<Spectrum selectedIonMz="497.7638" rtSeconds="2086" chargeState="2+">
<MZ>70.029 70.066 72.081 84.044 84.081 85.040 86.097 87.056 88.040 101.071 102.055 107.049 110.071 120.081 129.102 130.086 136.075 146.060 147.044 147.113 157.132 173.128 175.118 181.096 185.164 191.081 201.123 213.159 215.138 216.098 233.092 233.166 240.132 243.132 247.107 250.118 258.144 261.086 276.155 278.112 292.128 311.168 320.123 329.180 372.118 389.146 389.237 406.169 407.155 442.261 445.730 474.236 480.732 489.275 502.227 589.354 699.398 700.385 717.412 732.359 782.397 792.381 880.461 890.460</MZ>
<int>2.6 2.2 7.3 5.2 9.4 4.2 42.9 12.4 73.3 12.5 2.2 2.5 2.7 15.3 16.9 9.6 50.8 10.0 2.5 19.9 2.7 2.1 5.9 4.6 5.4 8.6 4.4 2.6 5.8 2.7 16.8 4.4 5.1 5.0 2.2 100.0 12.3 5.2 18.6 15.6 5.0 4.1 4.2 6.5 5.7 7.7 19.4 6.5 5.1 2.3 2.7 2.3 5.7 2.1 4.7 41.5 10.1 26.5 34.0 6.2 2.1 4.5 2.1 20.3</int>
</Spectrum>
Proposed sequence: NYQSIIEK
Confidence in the match: confident
Modifications: none
Intensity explained: 68%
Cleavages seen: 6 of 7
Neutral mass: 993.513 Da
Assignments: y1 at 147.113 | y2 at 276.155 | y3 at 389.237 | y5 at 589.354 | y6 at 717.412 | y7 at 880.461 | b2 at 278.112 | b3 at 406.169 | y1-H2O at 129.102 | y1-NH3 at 130.086 | y2-H2O at 258.144 | y6-H2O at 699.398 | y6-NH3 at 700.385 | b2-NH3 at 261.086 | b3-NH3 at 389.146 | a1 at 87.056 | a2 at 250.118 | SI-CO internal at 173.128 | SI internal at 201.123 | IE-CO internal at 215.138 | QS internal at 216.098 | IE internal at 243.132 | YQ internal at 292.128 | QSI-H2O internal at 311.168 | QSI internal at 329.180 | QSII internal at 442.261 | immonium E-H2O at 84.044 | immonium K-NH3 at 84.081 | immonium L/I at 86.097 | immonium Q at 101.071 | immonium E at 102.055 | immonium Y at 136.075

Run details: The sample was sourced from Nasonia vitripennis. The digest was prepared with trypsin. Data were collected on Q Exactive HF.